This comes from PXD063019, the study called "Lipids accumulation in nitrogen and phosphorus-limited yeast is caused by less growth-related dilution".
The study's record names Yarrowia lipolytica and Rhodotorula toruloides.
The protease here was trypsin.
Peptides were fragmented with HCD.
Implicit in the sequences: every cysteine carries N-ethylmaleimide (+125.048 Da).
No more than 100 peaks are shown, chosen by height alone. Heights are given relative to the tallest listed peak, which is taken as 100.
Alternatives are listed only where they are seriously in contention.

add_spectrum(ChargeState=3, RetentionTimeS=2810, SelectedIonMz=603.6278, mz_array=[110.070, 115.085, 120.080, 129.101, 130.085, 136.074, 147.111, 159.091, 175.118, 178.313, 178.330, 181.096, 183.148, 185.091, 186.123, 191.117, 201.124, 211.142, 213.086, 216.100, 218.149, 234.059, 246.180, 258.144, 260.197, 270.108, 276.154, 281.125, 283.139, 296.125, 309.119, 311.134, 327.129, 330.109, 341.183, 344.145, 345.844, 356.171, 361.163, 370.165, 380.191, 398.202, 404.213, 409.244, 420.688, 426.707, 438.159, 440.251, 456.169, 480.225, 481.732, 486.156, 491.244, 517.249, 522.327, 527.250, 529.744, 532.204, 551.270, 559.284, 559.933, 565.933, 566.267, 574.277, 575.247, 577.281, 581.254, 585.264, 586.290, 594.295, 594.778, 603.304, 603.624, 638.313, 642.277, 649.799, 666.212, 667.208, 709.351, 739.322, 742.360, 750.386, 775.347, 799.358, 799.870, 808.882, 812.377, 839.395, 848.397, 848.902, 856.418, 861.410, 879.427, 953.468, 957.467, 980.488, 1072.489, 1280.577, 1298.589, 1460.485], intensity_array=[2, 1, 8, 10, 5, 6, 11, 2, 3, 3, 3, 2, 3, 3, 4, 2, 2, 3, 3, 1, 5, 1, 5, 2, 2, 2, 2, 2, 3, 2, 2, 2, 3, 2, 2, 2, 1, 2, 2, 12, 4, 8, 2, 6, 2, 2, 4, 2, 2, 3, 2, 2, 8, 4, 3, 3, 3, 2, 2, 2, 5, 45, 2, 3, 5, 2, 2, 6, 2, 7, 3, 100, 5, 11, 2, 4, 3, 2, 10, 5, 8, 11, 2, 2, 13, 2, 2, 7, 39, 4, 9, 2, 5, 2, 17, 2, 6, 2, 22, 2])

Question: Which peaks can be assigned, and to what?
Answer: y1 +K (147.111) | y2 +A (218.149) | y4 +GE (404.213) | y5 +S (491.244) | y6 +F (638.313) | y7 +A (709.351) | y8 +F (856.418) | y9 +T (957.467) | y10 +N(deam) (1072.489) | y12 +PE (1298.589) | y12²⁺ (649.799) | y14²⁺ +GK (742.360) | y15²⁺ +D (799.870) | y16²⁺ +P (848.397) | y16³⁺ (565.933) | b2 +IP (211.142) | b8²⁺ (426.707) | b9 +T (953.468) | b11²⁺ +FA (586.290) | y1-H2O (129.101) | y1-NH3 (130.085) | y2-NH3 (201.124) | y8-NH3 (839.395) | y12-H2O (1280.577) | b11-H2O²⁺ (577.281) | a2 (183.148) | precursor³⁺ (603.624) | PD-CO internal (185.091) | GK internal (186.123) | PD internal (213.086) | PDG internal (270.108) | PDGK internal (398.202) | Imm-F (120.080) | y16³⁺ 13C (566.267) | y16²⁺ 13C (848.902)

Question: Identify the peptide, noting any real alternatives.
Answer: IPDGKPEN(deam)TFAFSGEAK [99%]